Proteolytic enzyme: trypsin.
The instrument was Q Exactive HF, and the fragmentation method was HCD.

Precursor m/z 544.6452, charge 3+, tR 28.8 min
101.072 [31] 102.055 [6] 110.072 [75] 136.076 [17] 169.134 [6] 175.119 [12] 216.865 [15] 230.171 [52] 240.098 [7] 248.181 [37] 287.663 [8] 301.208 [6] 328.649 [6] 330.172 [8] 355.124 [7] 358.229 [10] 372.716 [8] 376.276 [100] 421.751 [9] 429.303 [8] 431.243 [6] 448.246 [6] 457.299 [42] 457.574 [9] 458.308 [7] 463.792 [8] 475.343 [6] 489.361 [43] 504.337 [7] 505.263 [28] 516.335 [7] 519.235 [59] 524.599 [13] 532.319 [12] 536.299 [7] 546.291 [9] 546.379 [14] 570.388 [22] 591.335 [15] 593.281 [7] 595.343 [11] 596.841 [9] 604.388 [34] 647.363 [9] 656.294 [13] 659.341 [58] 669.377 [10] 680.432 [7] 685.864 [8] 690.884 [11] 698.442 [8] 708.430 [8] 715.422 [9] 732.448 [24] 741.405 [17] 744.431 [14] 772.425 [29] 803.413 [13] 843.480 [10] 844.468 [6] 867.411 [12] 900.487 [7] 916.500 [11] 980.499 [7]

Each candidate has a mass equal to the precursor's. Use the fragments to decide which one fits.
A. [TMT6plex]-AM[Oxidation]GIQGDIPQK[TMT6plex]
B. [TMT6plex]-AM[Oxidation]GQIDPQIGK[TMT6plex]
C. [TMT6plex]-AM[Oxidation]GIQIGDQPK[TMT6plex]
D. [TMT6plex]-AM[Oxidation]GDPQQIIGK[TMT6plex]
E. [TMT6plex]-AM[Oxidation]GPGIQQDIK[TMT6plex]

Answer: E, [TMT6plex]-AM[Oxidation]GPGIQQDIK[TMT6plex]. How many b and y ions match? 6 for A, 5 for B, 5 for C, 5 for D and 10 for E.

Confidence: 0.99
Peak annotations: immonium Q 101.07, intact tag 230.17, b1 301.21, y1 376.28, y5-H2O++ 421.75, b2 448.25, y2 489.36, b3 505.26, b5-CH4SO 595.34, y3 604.39, b5 659.34, b6-CH4SO 708.43, y4-NH3 715.42, y4 732.45, a6 744.43, b6 772.43, y5-NH3 843.48, b7 900.49